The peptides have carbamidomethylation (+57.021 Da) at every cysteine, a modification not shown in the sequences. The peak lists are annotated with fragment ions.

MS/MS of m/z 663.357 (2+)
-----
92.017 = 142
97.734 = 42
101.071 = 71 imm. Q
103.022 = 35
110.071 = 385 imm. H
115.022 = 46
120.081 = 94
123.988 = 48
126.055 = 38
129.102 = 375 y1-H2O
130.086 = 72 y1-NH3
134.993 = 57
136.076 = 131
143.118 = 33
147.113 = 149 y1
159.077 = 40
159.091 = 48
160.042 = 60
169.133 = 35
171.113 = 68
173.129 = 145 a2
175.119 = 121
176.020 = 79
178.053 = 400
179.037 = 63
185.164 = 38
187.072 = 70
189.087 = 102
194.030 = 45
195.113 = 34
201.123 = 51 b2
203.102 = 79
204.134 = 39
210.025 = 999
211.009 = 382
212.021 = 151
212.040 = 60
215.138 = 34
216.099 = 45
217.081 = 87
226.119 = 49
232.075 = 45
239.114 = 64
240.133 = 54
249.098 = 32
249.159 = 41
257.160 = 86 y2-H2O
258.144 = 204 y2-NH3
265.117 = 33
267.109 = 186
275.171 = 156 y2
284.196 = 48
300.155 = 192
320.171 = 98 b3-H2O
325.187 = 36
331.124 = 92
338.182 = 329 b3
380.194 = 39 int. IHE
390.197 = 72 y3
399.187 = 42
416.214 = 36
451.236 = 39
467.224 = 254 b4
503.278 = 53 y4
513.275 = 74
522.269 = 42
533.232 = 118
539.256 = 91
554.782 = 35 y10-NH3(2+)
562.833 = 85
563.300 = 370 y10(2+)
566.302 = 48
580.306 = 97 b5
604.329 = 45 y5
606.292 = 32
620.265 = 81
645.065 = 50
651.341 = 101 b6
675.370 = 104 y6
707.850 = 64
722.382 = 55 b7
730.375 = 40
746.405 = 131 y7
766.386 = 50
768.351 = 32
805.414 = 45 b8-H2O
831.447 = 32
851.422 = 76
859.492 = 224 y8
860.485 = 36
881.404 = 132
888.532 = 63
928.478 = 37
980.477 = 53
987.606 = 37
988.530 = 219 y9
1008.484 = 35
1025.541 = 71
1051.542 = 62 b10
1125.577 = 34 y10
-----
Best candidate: SIHELAATLDQK
Match probability: 99%
Mods: none | Chemical formula: C57H96N16O20 | Intensity explained: 40% | Cleavages seen: 10 of 11 | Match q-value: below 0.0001 | Precursor neutral mass: 1324.699 Da | Residues the ladder does not order: S1-I2

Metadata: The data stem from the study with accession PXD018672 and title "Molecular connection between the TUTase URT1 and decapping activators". Sample source (organism): Arabidopsis thaliana. Proteolytic enzyme: trypsin.